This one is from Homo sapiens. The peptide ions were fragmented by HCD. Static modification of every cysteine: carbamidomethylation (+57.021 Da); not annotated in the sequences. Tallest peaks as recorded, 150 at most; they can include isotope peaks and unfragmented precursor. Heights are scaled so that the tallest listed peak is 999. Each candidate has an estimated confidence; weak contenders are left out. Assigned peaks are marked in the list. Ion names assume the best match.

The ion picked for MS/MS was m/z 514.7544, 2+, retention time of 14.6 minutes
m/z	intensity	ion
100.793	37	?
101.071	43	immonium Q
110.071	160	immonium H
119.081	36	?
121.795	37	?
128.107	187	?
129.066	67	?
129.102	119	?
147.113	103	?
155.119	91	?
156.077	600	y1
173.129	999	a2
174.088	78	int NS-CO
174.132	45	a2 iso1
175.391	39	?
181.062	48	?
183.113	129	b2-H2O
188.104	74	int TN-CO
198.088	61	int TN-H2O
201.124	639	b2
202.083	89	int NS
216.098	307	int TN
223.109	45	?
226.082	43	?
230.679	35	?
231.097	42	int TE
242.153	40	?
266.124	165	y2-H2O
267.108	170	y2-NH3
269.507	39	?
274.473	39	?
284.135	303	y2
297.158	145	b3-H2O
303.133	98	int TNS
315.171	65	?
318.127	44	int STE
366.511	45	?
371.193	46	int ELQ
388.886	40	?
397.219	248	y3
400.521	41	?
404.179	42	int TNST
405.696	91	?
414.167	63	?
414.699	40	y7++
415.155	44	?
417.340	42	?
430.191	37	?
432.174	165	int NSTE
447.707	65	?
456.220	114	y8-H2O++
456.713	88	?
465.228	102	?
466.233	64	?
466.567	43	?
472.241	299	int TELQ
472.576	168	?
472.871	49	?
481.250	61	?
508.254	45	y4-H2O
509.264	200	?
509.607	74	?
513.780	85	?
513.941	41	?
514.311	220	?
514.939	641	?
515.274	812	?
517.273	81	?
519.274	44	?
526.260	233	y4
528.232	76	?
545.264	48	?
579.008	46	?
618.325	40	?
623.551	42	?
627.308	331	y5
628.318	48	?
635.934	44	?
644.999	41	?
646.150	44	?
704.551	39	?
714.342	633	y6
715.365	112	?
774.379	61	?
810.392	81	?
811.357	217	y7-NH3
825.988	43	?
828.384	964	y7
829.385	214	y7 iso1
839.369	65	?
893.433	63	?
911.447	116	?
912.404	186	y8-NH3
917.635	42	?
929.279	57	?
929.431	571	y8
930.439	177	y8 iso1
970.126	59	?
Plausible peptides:
1. VTNSTELQH [99%]
Modified residues: none
Mass error: +0.8 ppm
Bonds covered: 8 of 8
From protein: Early endosome antigen 1 (EEA1, Q15075)
Organism: Homo sapiens
Precursor neutral mass: 1027.494 Da
Order taken from the database: none